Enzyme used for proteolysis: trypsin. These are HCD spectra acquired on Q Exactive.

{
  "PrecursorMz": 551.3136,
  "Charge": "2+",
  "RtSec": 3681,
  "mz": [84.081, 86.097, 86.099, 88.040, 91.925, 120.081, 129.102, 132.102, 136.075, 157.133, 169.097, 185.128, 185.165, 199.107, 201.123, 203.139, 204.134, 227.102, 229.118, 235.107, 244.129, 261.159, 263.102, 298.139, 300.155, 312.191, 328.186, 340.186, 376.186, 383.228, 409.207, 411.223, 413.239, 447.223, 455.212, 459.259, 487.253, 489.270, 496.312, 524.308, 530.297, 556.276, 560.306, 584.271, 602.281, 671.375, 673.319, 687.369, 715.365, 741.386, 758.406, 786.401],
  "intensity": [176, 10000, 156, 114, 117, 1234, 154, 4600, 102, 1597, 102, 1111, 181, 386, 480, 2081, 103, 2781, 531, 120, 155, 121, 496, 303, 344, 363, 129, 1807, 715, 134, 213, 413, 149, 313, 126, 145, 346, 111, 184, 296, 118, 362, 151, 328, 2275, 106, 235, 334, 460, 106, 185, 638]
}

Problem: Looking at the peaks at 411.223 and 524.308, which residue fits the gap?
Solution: It works out to 113.085, which fits leucine or isoleucine (L/I) (residue mass 113.084).

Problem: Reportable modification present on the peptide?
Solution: None to report.

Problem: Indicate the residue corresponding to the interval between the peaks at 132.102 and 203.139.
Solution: Measured gap 71.037 versus residue mass 71.037: a match to alanine (A).

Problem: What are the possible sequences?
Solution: LAPEIFDLAL
Probability correct: 99%

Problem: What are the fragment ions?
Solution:
m/z 132.102: y1 +L
m/z 203.139: y2 +A
m/z 185.128: b2 +LA
m/z 411.223: b4 +PE
m/z 524.308: b5 +I
m/z 671.375: b6 +F
m/z 786.401: b7 +D
m/z 413.239: y4-H2O
m/z 560.306: y5-H2O
m/z 157.133: a2
m/z 383.228: a4
m/z 496.312: a5
m/z 758.406: a7
m/z 169.097: internal-AP
m/z 199.107: internal-PE-CO
m/z 201.123: internal-DL-CO
m/z 227.102: internal-PE
m/z 229.118: internal-DL
m/z 235.107: internal-FD-CO
m/z 261.159: internal-IF
m/z 263.102: internal-FD
m/z 298.139: internal-APE
m/z 300.155: internal-DLA
m/z 340.186: internal-PEI
m/z 376.186: internal-IFD
m/z 447.223: internal-FDLA
m/z 487.253: internal-PEIF
m/z 489.270: internal-IFDL
m/z 602.281: internal-PEIFD
m/z 715.365: internal-PEIFDL
m/z 86.097: imm. L/I
m/z 88.040: imm. D
m/z 120.081: imm. F

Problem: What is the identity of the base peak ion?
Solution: Ion imm. L/I is the peak at m/z 86.097: the immonium ion of leucine or isoleucine.

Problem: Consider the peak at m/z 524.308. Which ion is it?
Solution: Peak m/z 524.308 -> b5: the first 5 residues (LAPEI), charge 1+.